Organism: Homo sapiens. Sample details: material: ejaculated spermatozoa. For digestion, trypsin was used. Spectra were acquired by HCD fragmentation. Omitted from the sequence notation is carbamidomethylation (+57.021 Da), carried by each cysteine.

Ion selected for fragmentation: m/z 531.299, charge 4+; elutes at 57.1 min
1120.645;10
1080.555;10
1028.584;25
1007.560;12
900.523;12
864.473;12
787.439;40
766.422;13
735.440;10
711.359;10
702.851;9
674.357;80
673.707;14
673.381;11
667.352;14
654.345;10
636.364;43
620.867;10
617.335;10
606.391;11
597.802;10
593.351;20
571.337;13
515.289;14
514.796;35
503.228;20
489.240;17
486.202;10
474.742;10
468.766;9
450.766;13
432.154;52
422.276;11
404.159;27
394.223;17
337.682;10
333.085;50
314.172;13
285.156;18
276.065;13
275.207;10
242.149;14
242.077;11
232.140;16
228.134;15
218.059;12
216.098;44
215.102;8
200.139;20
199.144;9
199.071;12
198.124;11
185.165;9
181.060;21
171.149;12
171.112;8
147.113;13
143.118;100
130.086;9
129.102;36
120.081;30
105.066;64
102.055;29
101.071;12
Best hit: SQEGRPVQVIGALIGKQEGR [near certain]
Modifications: none | Chemical formula: C90H156N30O29 | Calculated mass: 2121.1654 Da | Cleavages seen: 11 of 19 | Order taken from the database: S1-Q2, G4-Q8, G11-A12, Q17-E18, G19-R20
Ion assignments: 674.36 [y6], 216.10 [b2], 636.36 [y18+++], 787.44 [y7], 514.80 [y10++], 102.06 [E immonium], 1028.58 [y10], 593.35 [y17+++], 489.24 [y4], 394.22 [y7++], 232.14 [y2], 242.15 [int IGA], 450.77 [y8++], 571.34 [y11++], 900.52 [y8], 101.07 [Q immonium], 199.07 [b2-NH3], 617.34 [y5], 620.87 [y12++], 337.68 [y6++]